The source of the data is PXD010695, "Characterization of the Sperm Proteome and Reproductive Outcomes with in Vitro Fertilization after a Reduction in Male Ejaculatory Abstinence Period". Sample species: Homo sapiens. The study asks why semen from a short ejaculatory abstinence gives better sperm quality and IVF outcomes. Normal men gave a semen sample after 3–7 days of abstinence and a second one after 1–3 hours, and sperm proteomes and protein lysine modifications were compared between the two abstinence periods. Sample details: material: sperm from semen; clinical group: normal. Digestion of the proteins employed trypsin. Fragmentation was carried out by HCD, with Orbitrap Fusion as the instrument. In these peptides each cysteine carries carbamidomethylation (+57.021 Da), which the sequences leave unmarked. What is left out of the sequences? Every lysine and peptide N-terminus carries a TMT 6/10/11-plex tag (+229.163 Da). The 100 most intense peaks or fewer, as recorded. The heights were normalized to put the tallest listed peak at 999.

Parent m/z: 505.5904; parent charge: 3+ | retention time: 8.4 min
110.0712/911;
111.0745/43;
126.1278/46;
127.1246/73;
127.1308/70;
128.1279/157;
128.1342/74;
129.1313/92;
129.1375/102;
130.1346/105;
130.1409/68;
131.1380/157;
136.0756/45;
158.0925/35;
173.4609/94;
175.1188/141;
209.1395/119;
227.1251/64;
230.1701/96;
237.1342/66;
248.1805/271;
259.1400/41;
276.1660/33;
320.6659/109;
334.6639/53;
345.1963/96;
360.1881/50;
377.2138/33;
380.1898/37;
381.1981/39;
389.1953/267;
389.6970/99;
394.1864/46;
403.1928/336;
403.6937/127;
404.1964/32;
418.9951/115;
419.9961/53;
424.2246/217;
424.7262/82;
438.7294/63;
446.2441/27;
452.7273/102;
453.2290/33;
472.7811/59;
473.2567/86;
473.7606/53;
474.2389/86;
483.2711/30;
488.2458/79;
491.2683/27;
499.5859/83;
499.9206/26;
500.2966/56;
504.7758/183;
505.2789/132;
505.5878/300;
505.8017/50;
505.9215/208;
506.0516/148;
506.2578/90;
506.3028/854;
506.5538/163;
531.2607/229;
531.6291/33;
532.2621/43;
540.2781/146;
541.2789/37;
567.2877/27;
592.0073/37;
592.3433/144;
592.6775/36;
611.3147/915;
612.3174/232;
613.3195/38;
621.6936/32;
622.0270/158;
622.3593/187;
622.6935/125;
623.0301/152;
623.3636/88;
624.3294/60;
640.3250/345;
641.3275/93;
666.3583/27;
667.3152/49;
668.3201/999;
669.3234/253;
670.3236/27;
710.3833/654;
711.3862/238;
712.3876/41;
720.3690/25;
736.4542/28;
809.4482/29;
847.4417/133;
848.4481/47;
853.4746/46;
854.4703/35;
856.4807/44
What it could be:
1. DEGHHVAYTTR [confident]
Mods: only the fixed ones
Calculated monoisotopic mass: 1513.7476 Da
Share of listed intensity explained: 67%
Order taken from the database: none
Peak labels:
- imm. H, 110.0712
- imm. H 13C, 111.0745
- reporter ion, 126.1278
- reporter ion, 127.1246
- reporter ion, 127.1308
- reporter ion, 128.1279
- reporter ion, 128.1342
- reporter ion, 129.1313
- reporter ion, 129.1375
- reporter ion, 130.1346
- reporter ion, 130.1409
- reporter ion, 131.1380
- imm. Y, 136.0756
- y_1-NH3, 158.0925
- y_1, 175.1188
- internal-HV-CO, 209.1395
- intact tag, 230.1701
- internal-HV, 237.1342
- y_2-NH3, 259.1400
- y_2, 276.1660
- b_4++, 334.6639
- b_1, 345.1963
- y_3-NH3, 360.1881
- y_3, 377.2138
- b_5-H2O++, 394.1864
- b_5++, 403.1928
- b_5++ 13C, 403.6937
- b_5++ 13C2, 404.1964
- y_7++, 424.2246
- y_7++ 13C, 424.7262
- a_2, 446.2441
- b_6++, 452.7273
- b_6++ 13C, 453.2290
- b_2, 474.2389
- b_7++, 488.2458
- p-H2O+++, 499.5859
- p-H2O+++ 13C, 499.9206
- p+++, 505.5878
- p+++ 13C, 505.9215
- p+++ 13C2, 506.2578
- b_3, 531.2607
- b_3 13C, 532.2621
- y_4, 540.2781
- y_4 13C, 541.2789
- y_5, 611.3147
- y_5 13C, 612.3174
- y_5 13C2, 613.3195
- a_4, 640.3250
- a_4 13C, 641.3275
- b_4, 668.3201
- b_4 13C, 669.3234
- b_4 13C2, 670.3236
- y_6, 710.3833
- y_6 13C, 711.3862
- y_6 13C2, 712.3876
- y_7, 847.4417
- y_7 13C, 848.4481